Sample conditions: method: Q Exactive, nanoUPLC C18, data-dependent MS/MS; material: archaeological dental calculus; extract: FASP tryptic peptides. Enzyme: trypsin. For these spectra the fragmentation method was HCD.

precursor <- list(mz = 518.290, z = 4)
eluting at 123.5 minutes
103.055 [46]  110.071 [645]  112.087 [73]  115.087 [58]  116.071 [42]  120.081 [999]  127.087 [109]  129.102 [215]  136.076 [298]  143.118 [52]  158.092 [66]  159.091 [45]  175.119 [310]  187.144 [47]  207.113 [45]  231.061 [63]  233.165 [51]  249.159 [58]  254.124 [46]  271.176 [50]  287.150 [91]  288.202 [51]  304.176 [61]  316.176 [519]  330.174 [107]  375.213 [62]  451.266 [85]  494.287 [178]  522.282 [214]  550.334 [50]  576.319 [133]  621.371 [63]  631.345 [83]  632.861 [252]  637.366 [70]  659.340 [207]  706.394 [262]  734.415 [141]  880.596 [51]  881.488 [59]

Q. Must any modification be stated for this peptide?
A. Negative.

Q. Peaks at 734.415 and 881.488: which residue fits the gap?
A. The step is 147.073; phenylalanine (F) has residue mass 147.068 and matches it.

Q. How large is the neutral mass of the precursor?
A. The calculation (m/z − 1.00728) × 4 returns 2069.131 Da.

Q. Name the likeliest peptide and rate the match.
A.
#1 FRAFHFLNRFPSVYLR - very high

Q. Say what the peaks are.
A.
120.081: imm. F
110.071: imm. H
175.119: y1
136.076: imm. Y
706.394: y11++
632.861: y10++
522.282: b4
659.340: b5
494.287: a4
734.415: y6
576.319: y9++
330.174: b5++
287.150: b2-NH3
451.266: y3
631.345: a5
112.087: imm. R-NH3
637.366: y5
158.092: y1-NH3
375.213: b3
304.176: b2
881.488: y7
288.202: y2
550.334: y4
271.176: y2-NH3

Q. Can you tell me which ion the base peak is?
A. m/z 120.081 represents imm. F, namely the immonium ion of phenylalanine.